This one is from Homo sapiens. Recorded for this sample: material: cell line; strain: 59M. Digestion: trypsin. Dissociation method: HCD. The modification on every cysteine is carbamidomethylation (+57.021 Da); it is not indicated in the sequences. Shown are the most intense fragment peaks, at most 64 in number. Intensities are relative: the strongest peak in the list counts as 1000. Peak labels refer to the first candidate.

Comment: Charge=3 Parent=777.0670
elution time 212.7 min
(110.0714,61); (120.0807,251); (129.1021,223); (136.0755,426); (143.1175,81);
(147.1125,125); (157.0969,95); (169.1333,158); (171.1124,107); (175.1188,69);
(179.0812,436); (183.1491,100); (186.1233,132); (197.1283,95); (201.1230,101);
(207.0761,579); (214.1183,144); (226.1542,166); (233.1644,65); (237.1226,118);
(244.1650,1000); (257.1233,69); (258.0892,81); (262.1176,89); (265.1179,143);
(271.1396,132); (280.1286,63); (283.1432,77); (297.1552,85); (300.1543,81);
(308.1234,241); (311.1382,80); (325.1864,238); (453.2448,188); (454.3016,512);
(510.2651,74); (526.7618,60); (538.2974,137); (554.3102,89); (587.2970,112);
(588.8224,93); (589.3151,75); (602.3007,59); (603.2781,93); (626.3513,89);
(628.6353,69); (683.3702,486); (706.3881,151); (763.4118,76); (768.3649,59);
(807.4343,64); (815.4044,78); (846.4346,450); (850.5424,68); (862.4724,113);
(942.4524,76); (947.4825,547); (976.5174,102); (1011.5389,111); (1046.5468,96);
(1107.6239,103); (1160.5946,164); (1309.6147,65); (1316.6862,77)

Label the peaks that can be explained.
129.1021 -> y1-H2O; 136.0755 -> immonium Y; 147.1125 -> y1; 157.0969 -> internal VG; 169.1333 -> internal PV-CO; 179.0812 -> a1; 186.1233 -> internal VN-CO; 197.1283 -> internal PV; 201.1230 -> internal VT; 207.0761 -> b1; 214.1183 -> internal VN; 226.1542 -> y2-H2O; 237.1226 -> internal TY-CO; 244.1650 -> y2; 257.1233 -> internal QQ; 265.1179 -> internal TY; 271.1396 -> internal GVN; 280.1286 -> a2; 308.1234 -> b2; 325.1864 -> internal PVQ; 453.2448 -> internal PVQQ; 454.3016 -> y4; 510.2651 -> internal PVQQG; 626.3513 -> y6; 683.3702 -> y7; 846.4346 -> y8; 947.4825 -> y9; 1011.5389 -> y20++; 1046.5468 -> y10; 1160.5946 -> y11; 1316.6862 -> y13

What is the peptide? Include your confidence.
(carb)-YTPVQQGPVGVNVTYGGDPIPK
Assignment confidence: 99%
Lower-ranked matches: -

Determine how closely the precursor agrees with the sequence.
The calculated m/z is 777.0656, so the error is +1.8 ppm.

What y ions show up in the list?
y1, y2, y4, y6, y7, y8, y9, y10, y11, y13 and y20.

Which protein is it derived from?
Filamin-A (FLNA, P21333), residues 937 to 958.

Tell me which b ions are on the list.
b1 and b2.